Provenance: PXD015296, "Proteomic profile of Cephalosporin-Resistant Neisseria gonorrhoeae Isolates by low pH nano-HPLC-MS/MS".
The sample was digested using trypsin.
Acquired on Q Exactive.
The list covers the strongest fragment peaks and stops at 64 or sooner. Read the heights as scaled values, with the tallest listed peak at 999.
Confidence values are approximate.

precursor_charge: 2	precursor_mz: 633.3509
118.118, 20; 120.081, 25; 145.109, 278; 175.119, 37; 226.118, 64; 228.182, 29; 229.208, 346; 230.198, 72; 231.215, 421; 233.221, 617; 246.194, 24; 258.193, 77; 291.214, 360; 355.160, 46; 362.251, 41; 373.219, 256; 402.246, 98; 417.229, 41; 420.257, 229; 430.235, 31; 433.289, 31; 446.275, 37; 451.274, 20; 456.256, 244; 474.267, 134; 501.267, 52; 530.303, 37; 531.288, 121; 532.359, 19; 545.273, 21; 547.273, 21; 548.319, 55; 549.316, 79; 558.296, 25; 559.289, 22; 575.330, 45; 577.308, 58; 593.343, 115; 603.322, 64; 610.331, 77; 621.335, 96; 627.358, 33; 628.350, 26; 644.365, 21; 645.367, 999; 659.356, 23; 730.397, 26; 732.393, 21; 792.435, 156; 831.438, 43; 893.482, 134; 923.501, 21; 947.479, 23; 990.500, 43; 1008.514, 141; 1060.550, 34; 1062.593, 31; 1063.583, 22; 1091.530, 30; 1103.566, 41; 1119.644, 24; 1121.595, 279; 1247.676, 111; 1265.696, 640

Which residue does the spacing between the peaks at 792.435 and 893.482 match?
A residue mass of 101.048, that of threonine (T), matches the observed gap of 101.047.

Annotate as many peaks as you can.
* 291.214 = y1+ +K[iTRAQ4plex]
* 420.257 = y2+ +E
* 548.319 = y3+ +Q
* 645.367 = y4+ +P
* 792.435 = y5+ +F
* 893.482 = y6+ +T
* 1008.514 = y7+ +D
* 258.193 = b1+ +[iTRAQ4plex]-L
* 373.219 = b2+ +D
* 474.267 = b3+ +T
* 621.335 = b4+ +F
* 402.246 = y2-H2O+
* 530.303 = y3-H2O+
* 531.288 = y3-NH3+
* 627.358 = y4-H2O+
* 990.500 = y7-H2O+
* 456.256 = b3-H2O+
* 603.322 = b4-H2O+
* 230.198 = a1+
* 446.275 = a3+
* 593.343 = a4+
* 1265.696 = parent+
* 226.118 = PQ internal
* 355.160 = PQE internal
* 120.081 = immonium F
* 145.109 = cleaved tag

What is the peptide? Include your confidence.
* [iTRAQ4plex]-LDTFPQEK[iTRAQ4plex], 99%